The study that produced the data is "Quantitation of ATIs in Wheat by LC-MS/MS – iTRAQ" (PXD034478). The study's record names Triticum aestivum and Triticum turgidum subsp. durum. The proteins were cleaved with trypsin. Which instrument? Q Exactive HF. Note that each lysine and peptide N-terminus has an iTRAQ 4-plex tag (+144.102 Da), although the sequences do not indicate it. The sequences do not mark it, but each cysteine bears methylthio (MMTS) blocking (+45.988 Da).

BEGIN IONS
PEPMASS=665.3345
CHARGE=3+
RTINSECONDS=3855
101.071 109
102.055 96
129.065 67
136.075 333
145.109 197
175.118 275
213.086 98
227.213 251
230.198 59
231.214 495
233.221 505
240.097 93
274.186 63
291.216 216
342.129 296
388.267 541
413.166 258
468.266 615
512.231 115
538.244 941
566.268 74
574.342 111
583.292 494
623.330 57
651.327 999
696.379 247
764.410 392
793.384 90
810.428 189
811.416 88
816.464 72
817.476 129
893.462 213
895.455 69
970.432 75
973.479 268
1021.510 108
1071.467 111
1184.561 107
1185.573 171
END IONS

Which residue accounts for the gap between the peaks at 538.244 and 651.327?
The separation is 113.083, consistent with leucine or isoleucine (L/I) at residue mass 113.084.

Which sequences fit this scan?
MFDLIEQYNLN(deam)GHVR - 99%

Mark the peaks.
y1+ 175.12
y2+ 274.19
y4+ 468.27
y5+ 583.29
y6+ 696.38
y8+ 973.48
b3+ 538.24
b4+ 651.33
b5+ 764.41
b7+ 1021.51
y5-NH3+ 566.27
a4+ 623.33
immonium Q 101.07
immonium E 102.06
immonium Y 136.08
tag ion 145.11

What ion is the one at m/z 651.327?
For m/z 651.327, the assignment is b4+: the first 4 residues (MFDL), charge 1+.